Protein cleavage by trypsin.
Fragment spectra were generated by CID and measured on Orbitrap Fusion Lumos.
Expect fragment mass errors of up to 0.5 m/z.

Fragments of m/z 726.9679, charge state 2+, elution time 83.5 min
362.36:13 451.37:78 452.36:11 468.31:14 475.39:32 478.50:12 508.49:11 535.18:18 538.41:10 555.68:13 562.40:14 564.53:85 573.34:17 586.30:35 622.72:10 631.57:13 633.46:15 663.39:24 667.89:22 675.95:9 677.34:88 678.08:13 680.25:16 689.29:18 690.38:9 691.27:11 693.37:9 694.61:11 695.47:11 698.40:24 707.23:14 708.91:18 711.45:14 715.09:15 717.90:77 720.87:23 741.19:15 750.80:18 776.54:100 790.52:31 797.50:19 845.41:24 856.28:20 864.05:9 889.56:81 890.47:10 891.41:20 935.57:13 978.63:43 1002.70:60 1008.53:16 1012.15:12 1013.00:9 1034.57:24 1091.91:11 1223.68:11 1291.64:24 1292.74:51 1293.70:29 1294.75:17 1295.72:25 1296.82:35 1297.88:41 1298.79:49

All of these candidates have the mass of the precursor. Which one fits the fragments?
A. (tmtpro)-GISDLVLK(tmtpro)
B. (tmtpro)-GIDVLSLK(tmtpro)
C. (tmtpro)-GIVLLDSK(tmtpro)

The answer is A.

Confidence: 99%
Matched peaks: 362.36: b1, 451.37: y1, 452.36: y1 isotope, 475.39: b2, 562.40: b3, 564.53: y2, 663.39: y3, 677.34: b4, 717.90: p-H2O 2+, 776.54: y4, 790.52: b5, 889.56: b6, 890.47: b6 isotope, 978.63: y6, 1002.70: b7